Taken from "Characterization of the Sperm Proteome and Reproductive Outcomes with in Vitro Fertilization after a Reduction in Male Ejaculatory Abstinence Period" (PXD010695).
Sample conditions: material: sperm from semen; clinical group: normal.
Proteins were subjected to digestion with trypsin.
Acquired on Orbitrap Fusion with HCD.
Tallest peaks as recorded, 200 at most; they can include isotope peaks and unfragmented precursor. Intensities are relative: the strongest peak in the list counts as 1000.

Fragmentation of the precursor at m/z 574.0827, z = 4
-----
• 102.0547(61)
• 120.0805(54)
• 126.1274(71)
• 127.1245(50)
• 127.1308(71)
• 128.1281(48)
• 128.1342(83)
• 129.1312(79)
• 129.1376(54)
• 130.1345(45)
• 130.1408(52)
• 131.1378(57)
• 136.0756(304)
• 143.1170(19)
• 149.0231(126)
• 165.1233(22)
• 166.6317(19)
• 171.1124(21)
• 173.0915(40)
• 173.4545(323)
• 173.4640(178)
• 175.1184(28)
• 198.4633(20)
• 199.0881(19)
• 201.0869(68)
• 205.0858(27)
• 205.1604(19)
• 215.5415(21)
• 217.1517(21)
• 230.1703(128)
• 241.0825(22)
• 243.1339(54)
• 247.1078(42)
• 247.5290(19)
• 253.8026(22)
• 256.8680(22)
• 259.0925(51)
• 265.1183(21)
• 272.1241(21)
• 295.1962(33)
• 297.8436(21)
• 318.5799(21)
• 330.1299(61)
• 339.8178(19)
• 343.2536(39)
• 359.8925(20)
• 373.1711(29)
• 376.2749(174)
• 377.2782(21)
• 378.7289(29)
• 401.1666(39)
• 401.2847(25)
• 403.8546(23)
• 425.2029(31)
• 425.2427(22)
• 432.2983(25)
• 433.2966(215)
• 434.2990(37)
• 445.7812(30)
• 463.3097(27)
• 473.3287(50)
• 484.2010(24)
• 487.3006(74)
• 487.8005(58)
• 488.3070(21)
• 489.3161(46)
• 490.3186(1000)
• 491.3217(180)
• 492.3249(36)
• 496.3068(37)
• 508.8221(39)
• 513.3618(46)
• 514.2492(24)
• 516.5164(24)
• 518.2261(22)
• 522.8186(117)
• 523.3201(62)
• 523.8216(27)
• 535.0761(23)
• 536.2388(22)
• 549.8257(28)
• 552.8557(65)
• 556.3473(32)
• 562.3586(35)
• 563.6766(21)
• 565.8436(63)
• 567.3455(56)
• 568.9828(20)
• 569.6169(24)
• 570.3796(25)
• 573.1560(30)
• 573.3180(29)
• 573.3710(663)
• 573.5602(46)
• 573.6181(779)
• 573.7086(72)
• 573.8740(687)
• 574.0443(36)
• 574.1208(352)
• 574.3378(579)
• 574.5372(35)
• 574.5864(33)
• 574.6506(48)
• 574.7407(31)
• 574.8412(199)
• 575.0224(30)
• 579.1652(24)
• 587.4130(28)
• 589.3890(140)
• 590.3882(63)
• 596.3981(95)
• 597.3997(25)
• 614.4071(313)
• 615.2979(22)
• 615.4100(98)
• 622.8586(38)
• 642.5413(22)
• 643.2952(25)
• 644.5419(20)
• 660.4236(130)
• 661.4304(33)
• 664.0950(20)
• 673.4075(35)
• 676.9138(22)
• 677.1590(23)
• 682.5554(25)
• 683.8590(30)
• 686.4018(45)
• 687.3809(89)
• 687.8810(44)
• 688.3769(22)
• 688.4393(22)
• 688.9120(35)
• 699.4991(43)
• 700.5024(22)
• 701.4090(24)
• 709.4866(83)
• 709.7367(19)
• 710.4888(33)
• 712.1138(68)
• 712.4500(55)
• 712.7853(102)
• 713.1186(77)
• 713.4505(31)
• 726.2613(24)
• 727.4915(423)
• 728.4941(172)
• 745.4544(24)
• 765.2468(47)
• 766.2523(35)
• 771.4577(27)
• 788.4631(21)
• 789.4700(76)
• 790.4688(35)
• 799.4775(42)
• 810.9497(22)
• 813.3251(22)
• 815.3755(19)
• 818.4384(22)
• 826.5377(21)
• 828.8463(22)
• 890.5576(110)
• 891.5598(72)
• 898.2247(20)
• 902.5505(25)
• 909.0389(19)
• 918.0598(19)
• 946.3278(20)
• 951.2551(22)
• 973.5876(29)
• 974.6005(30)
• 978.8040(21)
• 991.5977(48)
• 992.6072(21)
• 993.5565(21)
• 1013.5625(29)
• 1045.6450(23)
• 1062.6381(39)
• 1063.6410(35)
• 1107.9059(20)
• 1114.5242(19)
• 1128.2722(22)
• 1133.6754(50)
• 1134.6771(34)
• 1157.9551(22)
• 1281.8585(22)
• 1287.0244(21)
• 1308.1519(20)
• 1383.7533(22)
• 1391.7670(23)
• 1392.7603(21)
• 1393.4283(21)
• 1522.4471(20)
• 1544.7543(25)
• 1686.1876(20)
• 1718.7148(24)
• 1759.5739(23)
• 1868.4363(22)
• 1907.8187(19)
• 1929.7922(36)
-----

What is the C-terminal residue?
Lysine (K)

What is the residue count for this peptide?
It contains 18 residues.

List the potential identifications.
1. [TMT6plex]-LLGTIYTAAEEIEAVGGK[TMT6plex], probability 99%

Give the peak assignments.
102.0547 -> E immonium; 126.1274 -> tag reporter; 127.1245 -> tag reporter; 127.1308 -> tag reporter; 128.1281 -> tag reporter; 128.1342 -> tag reporter; 129.1312 -> tag reporter; 129.1376 -> tag reporter; 130.1345 -> tag reporter; 130.1408 -> tag reporter; 131.1378 -> tag reporter; 136.0756 -> Y immonium; 143.1170 -> int(LG-CO); 171.1124 -> int(LG); 173.0915 -> int(TA); 201.0869 -> int(AE); 217.1517 -> y2++; 230.1703 -> cleaved tag; 241.0825 -> int(EE-H2O); 243.1339 -> int(EI); 247.1078 -> int(YT-H2O); 259.0925 -> int(EE); 265.1183 -> int(YT); 272.1241 -> int(AAE); 295.1962 -> y4++; 330.1299 -> int(AEE); 343.2536 -> b1; 373.1711 -> int(TAAE); 376.2749 -> y1; 377.2782 -> y1 M+1; 401.1666 -> int(AAEE); 433.2966 -> y2; 434.2990 -> y2 M+1; 490.3186 -> y3; 491.3217 -> y3 M+1; 492.3249 -> y3 M+2; 513.3618 -> b3; 589.3890 -> y4; 590.3882 -> y4 M+1; 596.3981 -> b4-H2O; 597.3997 -> b4-H2O M+1; 614.4071 -> b4; 615.4100 -> b4 M+1; 660.4236 -> y5; 661.4304 -> y5 M+1; 699.4991 -> a5; 700.5024 -> a5 M+1; 709.4866 -> b5-H2O; 710.4888 -> b5-H2O M+1; 727.4915 -> b5; 728.4941 -> b5 M+1; 771.4577 -> y6-H2O; 789.4700 -> y6; 790.4688 -> y6 M+1; 890.5576 -> b6; 891.5598 -> b6 M+1; 902.5505 -> y7; 973.5876 -> b7-H2O; 991.5977 -> b7; 992.6072 -> b7 M+1; 1062.6381 -> b8; 1063.6410 -> b8 M+1; 1133.6754 -> b9; 1134.6771 -> b9 M+1; 1391.7670 -> b11; 1392.7603 -> b11 M+1

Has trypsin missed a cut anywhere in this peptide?
It has none.

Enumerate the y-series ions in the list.
y1, y2, y3, y4, y5, y6 and y7.

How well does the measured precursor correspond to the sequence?
The deviation from the calculated m/z of 574.0818 is +1.5 ppm.